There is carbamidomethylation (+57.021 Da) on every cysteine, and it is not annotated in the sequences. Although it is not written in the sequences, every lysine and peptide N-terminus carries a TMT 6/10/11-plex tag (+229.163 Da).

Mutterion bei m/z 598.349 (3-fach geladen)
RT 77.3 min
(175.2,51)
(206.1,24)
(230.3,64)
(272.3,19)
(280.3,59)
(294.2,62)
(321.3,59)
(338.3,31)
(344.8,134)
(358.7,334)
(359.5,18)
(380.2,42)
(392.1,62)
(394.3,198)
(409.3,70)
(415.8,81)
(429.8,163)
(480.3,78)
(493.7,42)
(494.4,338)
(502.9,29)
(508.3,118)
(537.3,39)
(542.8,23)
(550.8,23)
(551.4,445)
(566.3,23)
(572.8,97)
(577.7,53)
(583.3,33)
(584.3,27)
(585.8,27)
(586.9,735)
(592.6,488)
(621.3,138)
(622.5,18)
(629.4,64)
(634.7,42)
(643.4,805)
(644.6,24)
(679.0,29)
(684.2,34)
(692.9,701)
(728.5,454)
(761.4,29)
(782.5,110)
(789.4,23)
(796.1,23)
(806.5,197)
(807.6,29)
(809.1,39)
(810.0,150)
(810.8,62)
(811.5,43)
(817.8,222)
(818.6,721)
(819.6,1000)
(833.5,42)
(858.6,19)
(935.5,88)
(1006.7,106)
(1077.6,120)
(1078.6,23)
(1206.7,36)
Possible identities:
* KEAAENALVAYR, 0.99
Chemical formula: C74[13C]8H135N19[15N]2O23
Cleavages seen: 11 of 11
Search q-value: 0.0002
Protein's organism: Paratrimastix pyriformis
Observed mass: 1792.025 Da
Order not fixed by the main ion series: none
Ions assigned:
- y1, 175.2
- b1(2+), 294.2
- y2-17, 321.3
- y2, 338.3
- b2(2+), 358.7
- b3(2+), 394.3
- y3, 409.3
- b4(2+), 429.8
- b5(2+), 494.4
- y4, 508.3
- b6(2+), 551.4
- b7(2+), 586.9
- p-18(3+), 592.6
- y5, 621.3
- b8(2+), 643.4
- b9(2+), 692.9
- b10(2+), 728.5
- y7-17, 789.4
- y7, 806.5
- y7+i, 807.6
- b11(2+), 810.0
- b4, 858.6
- y8, 935.5
- y9, 1006.7
- y10, 1077.6
- y10+i, 1078.6
- y11, 1206.7

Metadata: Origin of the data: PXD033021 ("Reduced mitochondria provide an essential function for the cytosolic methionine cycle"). Sample species: Paratrimastix pyriformis. Recorded for this sample: material: cells; tmt channels: differential centrifugation subcellular fractions (LOPIT). Digestion: trypsin. Setup: Orbitrap Fusion, CID. Fragment masses are of low resolution, good to about 0.5 m/z.